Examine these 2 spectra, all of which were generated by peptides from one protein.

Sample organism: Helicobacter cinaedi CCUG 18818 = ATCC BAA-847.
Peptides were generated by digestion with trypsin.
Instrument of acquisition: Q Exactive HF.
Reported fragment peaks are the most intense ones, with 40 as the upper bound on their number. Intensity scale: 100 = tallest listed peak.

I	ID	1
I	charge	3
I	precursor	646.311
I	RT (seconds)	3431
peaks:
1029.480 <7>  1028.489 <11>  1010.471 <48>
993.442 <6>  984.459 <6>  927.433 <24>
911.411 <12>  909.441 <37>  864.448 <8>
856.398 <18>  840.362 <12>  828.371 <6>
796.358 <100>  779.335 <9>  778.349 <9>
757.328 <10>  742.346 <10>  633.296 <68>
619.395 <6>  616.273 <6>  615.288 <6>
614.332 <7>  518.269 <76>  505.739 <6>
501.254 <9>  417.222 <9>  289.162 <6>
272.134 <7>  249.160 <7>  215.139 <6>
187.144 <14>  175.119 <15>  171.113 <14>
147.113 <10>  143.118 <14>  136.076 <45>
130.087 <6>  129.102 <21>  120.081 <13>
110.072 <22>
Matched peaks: 110.072 = imm(H), 120.081 = imm(F), 136.076 = imm(Y), 143.118 = a2, 171.113 = b2, 175.119 = y1, 187.144 = int(TL-CO), 215.139 = int(TL), 272.134 = y2-NH3, 289.162 = y2, 417.222 = y3, 518.269 = y4, 615.288 = y5-H2O, 616.273 = y5-NH3, 633.296 = y5, 742.346 = b7, 778.349 = y6-H2O, 779.335 = y6-NH3, 796.358 = y6, 856.398 = b8, 909.441 = y7, 927.433 = b9
Matches:
  VAFTHGENATLYDTQNR	secure, 99%

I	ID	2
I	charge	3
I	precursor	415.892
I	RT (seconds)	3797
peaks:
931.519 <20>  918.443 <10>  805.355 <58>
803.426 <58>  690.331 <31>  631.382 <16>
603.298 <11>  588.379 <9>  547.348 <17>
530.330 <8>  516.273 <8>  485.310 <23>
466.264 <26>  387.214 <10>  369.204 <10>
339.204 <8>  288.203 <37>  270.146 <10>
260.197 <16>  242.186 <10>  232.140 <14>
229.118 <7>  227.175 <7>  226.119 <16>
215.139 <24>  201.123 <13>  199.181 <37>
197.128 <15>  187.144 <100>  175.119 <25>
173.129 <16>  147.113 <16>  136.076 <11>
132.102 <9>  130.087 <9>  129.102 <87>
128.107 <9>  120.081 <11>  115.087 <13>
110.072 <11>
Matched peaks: 110.072 = imm(H), 120.081 = imm(F), 175.119 = y1, 199.181 = a2, 227.175 = b2, 232.140 = y2, 369.204 = y3, 516.273 = y4, 603.298 = y5, 690.331 = y6, 805.355 = y7, 918.443 = y8
Matches:
  IITLDSSFHGR	secure, 99%

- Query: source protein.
  Acetylornithine aminotransferase (argD, A0AAI8MPN4).

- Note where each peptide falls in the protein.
  VAFTHGENATLYDTQNR (23-39), IITLDSSFHGR (133-143).

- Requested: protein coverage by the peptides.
  covered=28; length=397 residues; coverage=7%